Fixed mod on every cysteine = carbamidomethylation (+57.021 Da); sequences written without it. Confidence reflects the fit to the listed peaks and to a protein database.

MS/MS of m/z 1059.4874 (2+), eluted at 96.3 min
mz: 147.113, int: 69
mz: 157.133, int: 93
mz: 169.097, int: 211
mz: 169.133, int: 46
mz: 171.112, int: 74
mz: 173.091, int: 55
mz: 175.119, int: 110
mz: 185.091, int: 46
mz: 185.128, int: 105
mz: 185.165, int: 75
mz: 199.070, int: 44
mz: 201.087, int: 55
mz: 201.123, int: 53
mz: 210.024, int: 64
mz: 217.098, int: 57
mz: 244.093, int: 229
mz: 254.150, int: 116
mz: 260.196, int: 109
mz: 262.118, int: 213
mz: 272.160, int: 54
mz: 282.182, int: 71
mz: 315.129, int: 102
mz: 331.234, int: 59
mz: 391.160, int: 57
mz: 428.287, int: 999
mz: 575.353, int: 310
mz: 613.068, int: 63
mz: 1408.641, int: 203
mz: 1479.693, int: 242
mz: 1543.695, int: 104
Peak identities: [(147.113, "y1"), (260.196, "y2"), (331.234, "y3"), (428.287, "y4"), (575.353, "y5"), (1543.695, "y13"), (185.128, "b2"), (1408.641, "y12-CH4SO"), (1479.693, "y13-CH4SO"), (157.133, "a2"), (169.097, "int PA"), (173.091, "int EA-CO"), (201.087, "int EA"), (244.093, "int NE"), (262.118, "int FN"), (282.182, "int PAI"), (315.129, "int NEA"), (391.160, "int FNE")]
Candidates:
  ALFNEAM[Oxidation]DDM[Oxidation]ELMFPAIK, 40%
  ALFNEAMDDM[Oxidation]ELM[Oxidation]FPAIK, 25%
  ALFNEAM[Oxidation]DDMELM[Oxidation]FPAIK, 25%
Precursor neutral mass: 2116.960 Da

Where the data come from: The sample was taken from Phaeocystis antarctica. The study examines how the Antarctic haptophyte Phaeocystis antarctica responds to a matrix of iron and vitamin B12 conditions, testing whether it requires B12. Cultures were analysed by label-free shotgun proteomics with proteogenomics, which detected a B12-independent methionine synthase fusion protein (MetE-fusion). The protein sample was treated with trypsin for digestion. The mass spectrometer used for acquisition was Q Exactive.